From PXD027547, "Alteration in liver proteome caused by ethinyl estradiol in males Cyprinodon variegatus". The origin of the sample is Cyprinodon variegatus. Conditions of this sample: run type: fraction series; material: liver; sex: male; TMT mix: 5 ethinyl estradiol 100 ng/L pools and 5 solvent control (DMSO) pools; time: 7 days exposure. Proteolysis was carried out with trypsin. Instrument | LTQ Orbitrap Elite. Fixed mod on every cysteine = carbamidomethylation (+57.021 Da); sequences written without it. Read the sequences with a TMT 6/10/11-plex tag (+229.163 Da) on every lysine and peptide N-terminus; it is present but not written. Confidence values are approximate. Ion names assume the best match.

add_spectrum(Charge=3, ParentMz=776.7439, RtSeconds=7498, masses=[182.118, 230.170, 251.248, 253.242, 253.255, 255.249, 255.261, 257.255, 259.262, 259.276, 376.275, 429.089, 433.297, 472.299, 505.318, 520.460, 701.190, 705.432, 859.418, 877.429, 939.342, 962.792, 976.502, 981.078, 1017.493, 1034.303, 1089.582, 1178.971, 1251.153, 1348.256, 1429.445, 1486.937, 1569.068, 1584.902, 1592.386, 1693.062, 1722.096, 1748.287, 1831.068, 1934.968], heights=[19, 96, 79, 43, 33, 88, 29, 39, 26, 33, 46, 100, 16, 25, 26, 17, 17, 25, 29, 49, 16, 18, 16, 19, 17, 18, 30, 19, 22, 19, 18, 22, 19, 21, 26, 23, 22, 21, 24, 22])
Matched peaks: 376.275: y1, 505.318: y2, 705.432: y4, 472.299: b2, 877.429: b6, 976.502: b7, 1089.582: b8, 859.418: b6-H2O, 1934.968: b16-H2O, 230.170: tag ion
Proposed peptide: EICGSTVIFQDGSTVEK (prob. 0.90)
Mods: only the fixed ones
Molecular formula: C95[13C]8H168N22[15N]2O34S
Calculated mass: 2327.2085 Da
Mass error: +0.6 ppm
Explained intensity: 29%
Order not shown by the fragments: E1-I2, C3-T6, F9-S13, T14-V15